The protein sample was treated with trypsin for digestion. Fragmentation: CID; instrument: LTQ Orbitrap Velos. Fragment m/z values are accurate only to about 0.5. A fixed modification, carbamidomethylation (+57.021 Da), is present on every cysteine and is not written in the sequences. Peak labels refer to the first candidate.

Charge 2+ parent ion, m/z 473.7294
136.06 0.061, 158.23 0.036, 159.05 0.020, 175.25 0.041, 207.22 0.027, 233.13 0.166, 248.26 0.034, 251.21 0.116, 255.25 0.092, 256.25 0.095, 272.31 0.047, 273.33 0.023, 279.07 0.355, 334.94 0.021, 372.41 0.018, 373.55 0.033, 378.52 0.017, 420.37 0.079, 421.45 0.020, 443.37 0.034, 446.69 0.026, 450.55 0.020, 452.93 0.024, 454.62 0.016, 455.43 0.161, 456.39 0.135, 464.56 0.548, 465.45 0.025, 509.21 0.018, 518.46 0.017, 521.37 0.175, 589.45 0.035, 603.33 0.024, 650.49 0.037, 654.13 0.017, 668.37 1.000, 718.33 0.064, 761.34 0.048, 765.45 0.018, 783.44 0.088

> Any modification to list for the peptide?
None.

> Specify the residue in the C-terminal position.
K, lysine.

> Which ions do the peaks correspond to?
248.26 y2, 420.37 y4, 521.37 y5, 668.37 y6, 334.94 y6 2+, 783.44 y7, 279.07 b2, 650.49 y6-H2O, 765.45 y7-H2O, 509.21 b4-H2O, 251.21 a2, 464.56 prec-H2O 2+, 421.45 y4 iso1

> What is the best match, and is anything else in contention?
YDFTTATK
ID confidence: 99%
Could also be: none found

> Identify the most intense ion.
You are looking at y6 at m/z 668.37, which corresponds to the last 6 residues (FTTATK), charge 1+.

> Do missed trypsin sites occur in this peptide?
No, none.

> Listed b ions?
b2.

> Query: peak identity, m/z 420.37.
The peak at m/z 420.37 belongs to y4, i.e. the last 4 residues (TATK), charge 1+.